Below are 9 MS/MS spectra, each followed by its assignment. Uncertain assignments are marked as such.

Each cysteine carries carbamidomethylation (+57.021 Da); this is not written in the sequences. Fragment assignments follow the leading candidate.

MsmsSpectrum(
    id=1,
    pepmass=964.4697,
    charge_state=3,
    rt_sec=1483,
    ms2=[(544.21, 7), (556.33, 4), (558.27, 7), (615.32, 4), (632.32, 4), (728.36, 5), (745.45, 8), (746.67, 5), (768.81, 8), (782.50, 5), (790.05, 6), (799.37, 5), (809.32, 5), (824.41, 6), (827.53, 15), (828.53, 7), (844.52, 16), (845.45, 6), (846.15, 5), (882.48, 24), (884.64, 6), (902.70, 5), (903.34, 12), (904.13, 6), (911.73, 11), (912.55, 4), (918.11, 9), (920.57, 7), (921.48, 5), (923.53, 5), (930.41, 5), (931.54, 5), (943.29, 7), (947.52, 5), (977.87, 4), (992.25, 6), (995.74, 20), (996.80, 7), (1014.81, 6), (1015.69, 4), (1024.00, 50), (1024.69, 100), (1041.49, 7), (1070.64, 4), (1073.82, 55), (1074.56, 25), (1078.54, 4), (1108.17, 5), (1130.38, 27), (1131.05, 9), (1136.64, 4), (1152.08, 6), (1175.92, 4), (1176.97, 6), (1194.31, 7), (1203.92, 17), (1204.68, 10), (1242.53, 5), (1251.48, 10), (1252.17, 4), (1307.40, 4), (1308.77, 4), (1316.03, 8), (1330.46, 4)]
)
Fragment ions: no assignments
Candidates, best first: no peptide assigned

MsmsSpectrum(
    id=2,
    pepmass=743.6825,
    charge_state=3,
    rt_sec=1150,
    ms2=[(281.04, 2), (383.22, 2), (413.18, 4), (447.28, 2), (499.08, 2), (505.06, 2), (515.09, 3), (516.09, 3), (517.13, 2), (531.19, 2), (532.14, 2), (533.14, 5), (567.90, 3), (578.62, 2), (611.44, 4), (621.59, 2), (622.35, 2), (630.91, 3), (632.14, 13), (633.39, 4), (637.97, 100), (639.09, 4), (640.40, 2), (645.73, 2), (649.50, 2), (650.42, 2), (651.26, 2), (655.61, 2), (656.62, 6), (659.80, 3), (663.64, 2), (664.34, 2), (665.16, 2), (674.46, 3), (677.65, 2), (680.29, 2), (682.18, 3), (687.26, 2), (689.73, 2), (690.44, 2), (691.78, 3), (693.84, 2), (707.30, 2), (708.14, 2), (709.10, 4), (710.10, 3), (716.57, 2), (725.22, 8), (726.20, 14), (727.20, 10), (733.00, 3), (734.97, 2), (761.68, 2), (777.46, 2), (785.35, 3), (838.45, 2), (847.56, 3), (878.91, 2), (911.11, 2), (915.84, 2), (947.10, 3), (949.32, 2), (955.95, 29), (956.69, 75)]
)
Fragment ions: no assignments
Candidates, best first: not identified

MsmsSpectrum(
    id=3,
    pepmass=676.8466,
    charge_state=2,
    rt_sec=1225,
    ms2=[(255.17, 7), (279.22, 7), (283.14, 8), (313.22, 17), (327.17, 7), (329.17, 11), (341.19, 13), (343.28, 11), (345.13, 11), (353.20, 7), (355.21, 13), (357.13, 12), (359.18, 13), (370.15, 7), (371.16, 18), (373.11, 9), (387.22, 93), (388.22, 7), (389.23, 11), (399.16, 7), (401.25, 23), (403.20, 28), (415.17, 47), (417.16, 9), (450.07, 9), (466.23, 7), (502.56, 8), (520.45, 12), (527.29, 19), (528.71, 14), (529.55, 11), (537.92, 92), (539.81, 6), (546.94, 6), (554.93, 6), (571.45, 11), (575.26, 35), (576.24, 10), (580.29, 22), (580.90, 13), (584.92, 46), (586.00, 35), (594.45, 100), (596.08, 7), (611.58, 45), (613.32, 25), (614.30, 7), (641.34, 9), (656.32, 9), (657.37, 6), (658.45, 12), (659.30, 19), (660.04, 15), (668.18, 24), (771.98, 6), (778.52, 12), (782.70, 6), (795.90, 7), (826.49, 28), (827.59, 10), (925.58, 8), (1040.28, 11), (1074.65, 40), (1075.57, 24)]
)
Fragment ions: y2 +IF = 279.22, y7 = 778.52, y8 +F = 925.58, y10^2 +QD = 584.92, y11^2 +L = 641.34, b3 +ALQ = 313.22, b5 +DF = 575.26, b10 = 1074.65, b10^2 = 537.92, b11^2 +I = 594.45, p-H2O^2 = 668.18, b5 M+1 = 576.24, b10 M+1 = 1075.57
Candidates, best first: {"ALQDFKEGNAIF": 0.99}

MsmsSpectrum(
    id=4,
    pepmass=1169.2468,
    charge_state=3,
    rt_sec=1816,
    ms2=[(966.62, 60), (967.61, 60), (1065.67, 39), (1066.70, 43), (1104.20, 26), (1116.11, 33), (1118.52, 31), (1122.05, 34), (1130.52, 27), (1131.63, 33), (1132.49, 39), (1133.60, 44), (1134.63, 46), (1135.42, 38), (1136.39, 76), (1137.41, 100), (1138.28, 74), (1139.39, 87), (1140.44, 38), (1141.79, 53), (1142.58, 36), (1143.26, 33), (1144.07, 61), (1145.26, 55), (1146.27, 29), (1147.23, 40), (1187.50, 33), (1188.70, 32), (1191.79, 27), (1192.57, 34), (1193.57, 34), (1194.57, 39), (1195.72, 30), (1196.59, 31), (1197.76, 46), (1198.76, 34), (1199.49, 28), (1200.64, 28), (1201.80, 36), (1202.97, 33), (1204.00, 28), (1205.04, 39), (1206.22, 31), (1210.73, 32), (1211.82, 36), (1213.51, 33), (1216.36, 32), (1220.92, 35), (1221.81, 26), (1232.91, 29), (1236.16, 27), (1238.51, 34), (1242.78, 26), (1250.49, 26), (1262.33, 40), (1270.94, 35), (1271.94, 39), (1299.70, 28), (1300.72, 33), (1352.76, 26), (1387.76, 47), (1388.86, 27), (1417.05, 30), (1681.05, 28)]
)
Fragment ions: y8 = 966.62, y9 +V = 1065.67, y11 +YA = 1299.70, b11 = 1201.80, b22^2 = 1220.92, b11 M+1 = 1202.97
Candidates, best first: {"QLDEGEISTIDKVSVLDYLSYAVYQQGDLDK isolated at M+1": 0.30, "Q(+0.98)LDEGEISTIDKVSVLDYLSYAVYQQGDLDK": 0.15, "another sequence or form": 0.55}

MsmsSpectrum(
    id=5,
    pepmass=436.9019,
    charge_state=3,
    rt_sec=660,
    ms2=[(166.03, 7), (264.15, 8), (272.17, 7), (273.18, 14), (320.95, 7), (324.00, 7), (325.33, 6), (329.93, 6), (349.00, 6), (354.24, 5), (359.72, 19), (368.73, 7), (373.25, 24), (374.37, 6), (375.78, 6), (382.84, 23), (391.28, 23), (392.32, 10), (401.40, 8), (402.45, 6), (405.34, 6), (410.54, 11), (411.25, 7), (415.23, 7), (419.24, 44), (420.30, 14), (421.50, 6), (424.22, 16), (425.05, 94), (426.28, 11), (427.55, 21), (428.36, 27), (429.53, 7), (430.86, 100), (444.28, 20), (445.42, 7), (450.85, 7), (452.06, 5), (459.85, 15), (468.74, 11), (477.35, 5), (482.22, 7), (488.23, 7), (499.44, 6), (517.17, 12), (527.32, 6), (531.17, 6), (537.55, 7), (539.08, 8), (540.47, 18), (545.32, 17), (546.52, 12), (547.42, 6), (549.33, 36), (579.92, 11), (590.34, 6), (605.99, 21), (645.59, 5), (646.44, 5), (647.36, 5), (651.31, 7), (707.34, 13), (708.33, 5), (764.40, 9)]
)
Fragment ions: y2 +PR = 272.17, y3 +T = 373.25, y4 +A = 444.28, y5 +T = 545.32, y5^2 = 273.18, y6^2 +L = 329.93, b6 = 651.31, b7 +L = 764.40, b7^2 = 382.84, b9^2 +TA = 468.74, y5-H2O = 527.32, b8-H2O^2 = 424.22, b9-H2O^2 = 459.85, p-H2O^3 = 430.86, y3 M+1 = 374.37, y4 M+1 = 445.42
Candidates, best first: {"VDHVAELTATPR": 0.99}

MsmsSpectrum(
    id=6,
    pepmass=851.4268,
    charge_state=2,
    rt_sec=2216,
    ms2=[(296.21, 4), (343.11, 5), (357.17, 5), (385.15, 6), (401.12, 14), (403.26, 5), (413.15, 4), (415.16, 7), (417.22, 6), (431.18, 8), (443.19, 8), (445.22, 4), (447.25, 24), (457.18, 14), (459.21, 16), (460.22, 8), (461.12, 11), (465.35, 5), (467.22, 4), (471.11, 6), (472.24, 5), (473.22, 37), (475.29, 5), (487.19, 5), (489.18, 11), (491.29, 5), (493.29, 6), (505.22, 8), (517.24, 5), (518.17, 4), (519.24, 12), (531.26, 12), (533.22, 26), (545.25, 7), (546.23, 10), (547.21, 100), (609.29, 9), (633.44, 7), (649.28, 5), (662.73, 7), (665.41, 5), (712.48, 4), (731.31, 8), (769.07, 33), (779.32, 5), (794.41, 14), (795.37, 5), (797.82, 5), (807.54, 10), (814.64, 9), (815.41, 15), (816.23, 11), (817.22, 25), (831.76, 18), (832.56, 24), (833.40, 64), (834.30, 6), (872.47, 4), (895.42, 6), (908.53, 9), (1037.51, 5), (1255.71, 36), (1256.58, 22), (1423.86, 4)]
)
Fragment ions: y4 = 447.25, y5 +V = 546.23, y7 +FN = 807.54, y8 +T = 908.53, y9 +E = 1037.51, b6 = 665.41, b7 +E = 794.41, b8 +T = 895.42, b11 +FNV = 1255.71, b13 +PA = 1423.86, a4 = 343.11, b7 M+1 = 795.37, b11 M+1 = 1256.58
Candidates, best first: {"AAEVFFETFNVPALF": 0.75, "another sequence or form": 0.25}

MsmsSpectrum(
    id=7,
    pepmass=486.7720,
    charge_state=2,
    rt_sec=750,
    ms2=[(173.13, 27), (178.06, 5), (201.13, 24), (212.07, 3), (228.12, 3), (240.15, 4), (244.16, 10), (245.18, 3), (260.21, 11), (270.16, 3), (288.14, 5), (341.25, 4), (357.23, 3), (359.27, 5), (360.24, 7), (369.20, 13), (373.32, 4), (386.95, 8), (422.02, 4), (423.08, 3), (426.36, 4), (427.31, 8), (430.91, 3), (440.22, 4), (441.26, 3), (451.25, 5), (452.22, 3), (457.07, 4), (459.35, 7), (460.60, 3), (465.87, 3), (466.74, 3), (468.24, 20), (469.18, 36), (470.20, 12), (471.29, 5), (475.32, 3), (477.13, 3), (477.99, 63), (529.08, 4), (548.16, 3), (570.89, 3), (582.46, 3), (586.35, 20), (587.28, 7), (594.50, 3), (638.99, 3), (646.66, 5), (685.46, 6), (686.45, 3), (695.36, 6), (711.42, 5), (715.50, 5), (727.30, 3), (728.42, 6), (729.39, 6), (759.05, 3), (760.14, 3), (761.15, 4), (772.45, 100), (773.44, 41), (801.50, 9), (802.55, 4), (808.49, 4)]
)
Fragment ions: y2 +PK = 244.16, y3 +L = 357.23, y6 +GDG = 586.35, y7 +V = 685.46, y8 +S = 772.45, b2 +TV = 201.13, b3 +S = 288.14, b8 = 729.39, b3-H2O = 270.16, b4-H2O = 369.20, b8-H2O = 711.42, b9-H2O = 808.49, a2 = 173.13, a3 = 260.21, a4 = 359.27, p-H2O^2 = 477.99, y6 M+1 = 587.28, y7 M+1 = 686.45, y8 M+1 = 773.44
Candidates, best first: {"TVSVGDGLPK": 0.99}

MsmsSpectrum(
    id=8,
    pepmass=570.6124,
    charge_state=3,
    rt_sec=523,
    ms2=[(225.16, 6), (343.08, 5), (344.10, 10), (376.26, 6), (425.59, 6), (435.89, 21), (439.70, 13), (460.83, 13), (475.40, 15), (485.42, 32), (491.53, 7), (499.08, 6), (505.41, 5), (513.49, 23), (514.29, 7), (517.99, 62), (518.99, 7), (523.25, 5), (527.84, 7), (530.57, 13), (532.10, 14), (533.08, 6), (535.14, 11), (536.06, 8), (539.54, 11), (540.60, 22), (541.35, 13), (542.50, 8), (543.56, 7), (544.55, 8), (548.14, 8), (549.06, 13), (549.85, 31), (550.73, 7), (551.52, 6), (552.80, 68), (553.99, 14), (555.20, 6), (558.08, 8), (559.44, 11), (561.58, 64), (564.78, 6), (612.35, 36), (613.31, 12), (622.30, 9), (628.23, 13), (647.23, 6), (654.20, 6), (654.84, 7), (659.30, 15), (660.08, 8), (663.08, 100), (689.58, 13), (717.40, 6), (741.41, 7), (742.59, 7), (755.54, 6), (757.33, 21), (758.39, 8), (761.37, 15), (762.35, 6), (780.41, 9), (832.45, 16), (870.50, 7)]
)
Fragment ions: y4 = 517.99, y5 +E = 647.23, y6 +N = 761.37, y7 +A = 832.45, y8^2 +H = 485.42, y9^2 +E = 549.85, b5 = 612.35, b6 +E = 741.41, b7^2 +H = 439.70, b8^2 +A = 475.40, y4 M+1 = 518.99, b5 M+1 = 613.31, y6 M+1 = 762.35
Candidates, best first: {"LRNIDEHANEDVER": 0.99}

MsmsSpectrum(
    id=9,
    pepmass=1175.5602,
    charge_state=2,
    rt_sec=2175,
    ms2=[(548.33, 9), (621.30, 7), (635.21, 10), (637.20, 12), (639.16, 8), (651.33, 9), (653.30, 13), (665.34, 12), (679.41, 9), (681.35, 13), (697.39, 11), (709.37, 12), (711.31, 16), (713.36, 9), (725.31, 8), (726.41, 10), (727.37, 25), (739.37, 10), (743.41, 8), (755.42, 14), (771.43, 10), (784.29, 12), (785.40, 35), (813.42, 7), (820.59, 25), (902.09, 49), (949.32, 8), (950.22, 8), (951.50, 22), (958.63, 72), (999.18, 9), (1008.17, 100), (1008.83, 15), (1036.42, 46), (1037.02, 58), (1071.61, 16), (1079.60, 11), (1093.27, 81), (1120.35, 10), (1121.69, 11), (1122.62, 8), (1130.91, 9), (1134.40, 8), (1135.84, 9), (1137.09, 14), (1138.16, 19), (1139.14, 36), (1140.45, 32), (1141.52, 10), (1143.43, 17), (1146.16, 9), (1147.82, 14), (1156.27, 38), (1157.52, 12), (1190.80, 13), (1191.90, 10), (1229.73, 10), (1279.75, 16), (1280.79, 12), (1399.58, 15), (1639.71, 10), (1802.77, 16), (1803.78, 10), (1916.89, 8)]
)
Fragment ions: y5 = 548.33, y6 +Y = 711.31, y9 +CEA = 1071.61, y12 +QEA = 1399.58, b9 = 951.50, b10 +Q = 1079.60, b12 +EA = 1279.75, b15 +CEA = 1639.71, b16 +Y = 1802.77, a7 = 739.37, b12 M+1 = 1280.79, b16 M+1 = 1803.78
Candidates, best first: {"FQSSAVM(+15.99)ALQEACEAYLVGLF": 0.90}

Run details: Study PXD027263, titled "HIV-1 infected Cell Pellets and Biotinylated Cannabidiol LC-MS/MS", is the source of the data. The biological material was derived from Homo sapiens. Cell lysates incubated with biotinylated CBD or D-biotin, streptavidin-Sepharose pull-down, TNE50/TNE300 washes; on-bead reduction, alkylation, trypsin digest, ZipTip; nanoLC C18 60 min gradient, Orbitrap Fusion DDA with CID. The peptides result from digestion with trypsin. Setup: Orbitrap Fusion, CID. MS2 resolution: low (0.5 m/z tolerance).